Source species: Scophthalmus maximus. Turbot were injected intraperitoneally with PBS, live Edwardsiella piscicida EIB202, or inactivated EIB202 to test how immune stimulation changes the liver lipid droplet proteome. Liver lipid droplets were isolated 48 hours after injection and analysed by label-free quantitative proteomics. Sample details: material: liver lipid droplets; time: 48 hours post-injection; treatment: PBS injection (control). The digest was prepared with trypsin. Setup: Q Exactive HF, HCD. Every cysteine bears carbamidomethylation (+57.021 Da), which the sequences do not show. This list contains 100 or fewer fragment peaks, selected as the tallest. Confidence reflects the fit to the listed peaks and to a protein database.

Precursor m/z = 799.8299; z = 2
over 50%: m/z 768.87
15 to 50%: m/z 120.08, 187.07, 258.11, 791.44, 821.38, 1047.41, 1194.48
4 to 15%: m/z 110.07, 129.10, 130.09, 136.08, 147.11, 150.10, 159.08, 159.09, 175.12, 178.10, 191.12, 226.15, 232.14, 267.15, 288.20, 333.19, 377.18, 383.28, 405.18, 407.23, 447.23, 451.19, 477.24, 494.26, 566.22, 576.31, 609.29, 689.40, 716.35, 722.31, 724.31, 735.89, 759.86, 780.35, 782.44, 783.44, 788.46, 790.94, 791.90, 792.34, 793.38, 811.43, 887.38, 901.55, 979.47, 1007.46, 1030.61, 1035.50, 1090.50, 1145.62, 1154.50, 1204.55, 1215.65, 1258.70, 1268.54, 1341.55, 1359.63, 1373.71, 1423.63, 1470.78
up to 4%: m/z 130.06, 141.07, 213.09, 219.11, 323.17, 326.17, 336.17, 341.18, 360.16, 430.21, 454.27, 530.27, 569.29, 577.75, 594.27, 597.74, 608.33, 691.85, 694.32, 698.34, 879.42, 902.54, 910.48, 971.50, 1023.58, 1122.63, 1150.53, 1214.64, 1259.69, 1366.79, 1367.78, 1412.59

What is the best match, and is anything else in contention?
GEAFFCYDDSPYK, almost certain

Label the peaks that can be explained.
147.11  y1
407.23  y3
494.26  y4
609.29  y5
724.31  y6
887.38  y7
1047.41  y8
1194.48  y9
597.74  y9 2+
1341.55  y10
1412.59  y11
187.07  b2
258.11  b3
405.18  b4
129.10  y1-H2O
130.09  y1-NH3
477.24  y4-NH3
159.08  a2
377.18  a4
120.08  imm. F
136.08  imm. Y

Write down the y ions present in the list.
y1, y3, y4, y5, y6, y7, y8, y9, y10 and y11.

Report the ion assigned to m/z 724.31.
The peak at m/z 724.31 belongs to y6, i.e. the last 6 residues (DDSPYK), charge 1+.

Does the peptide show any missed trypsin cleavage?
Missed cleavages: none.

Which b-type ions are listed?
b2, b3 and b4.